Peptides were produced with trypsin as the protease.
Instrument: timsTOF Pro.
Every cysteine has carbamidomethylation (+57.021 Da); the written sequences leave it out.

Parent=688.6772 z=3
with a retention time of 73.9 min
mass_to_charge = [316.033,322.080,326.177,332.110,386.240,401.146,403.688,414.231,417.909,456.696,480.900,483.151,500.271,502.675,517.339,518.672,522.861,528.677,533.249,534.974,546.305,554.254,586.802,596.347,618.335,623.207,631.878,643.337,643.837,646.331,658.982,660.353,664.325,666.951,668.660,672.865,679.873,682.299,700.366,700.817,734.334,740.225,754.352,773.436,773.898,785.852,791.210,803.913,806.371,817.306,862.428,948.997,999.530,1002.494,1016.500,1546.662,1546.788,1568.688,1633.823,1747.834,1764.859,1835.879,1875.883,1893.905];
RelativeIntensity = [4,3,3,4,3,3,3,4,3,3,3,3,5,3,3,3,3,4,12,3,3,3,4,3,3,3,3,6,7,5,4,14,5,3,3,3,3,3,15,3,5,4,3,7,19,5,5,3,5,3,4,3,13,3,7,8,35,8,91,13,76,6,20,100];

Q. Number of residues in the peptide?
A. The peptide is 17 residues long.

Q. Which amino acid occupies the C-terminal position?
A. R, that is, arginine.

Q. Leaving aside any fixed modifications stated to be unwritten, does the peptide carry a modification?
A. No.

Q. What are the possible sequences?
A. {"AVEMSFNLRPICIPCTR": "secure, 99%"}

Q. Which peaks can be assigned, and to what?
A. 1893.91 is y15 | 1633.82 is y13 | 1764.86 is y14 | 1546.79 is y12 | 1875.88 is y15-H2O | 773.90 is y12^2+ | 700.37 is y11^2+ | 1747.83 is y14-NH3 | 533.25 is y4 | 1016.50 is y8 | 643.84 is y10^2+ iso1 | 643.34 is y10^2+ | 646.33 is y5 | 586.80 is y9^2+ | 403.69 is y6^2+

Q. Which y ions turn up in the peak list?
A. y4, y5, y6, y8, y9, y10, y11, y12, y13, y14 and y15.

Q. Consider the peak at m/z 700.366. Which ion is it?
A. Ion y11^2+ is the peak at m/z 700.366: the last 11 residues (NLRPICIPCTR), charge 2+.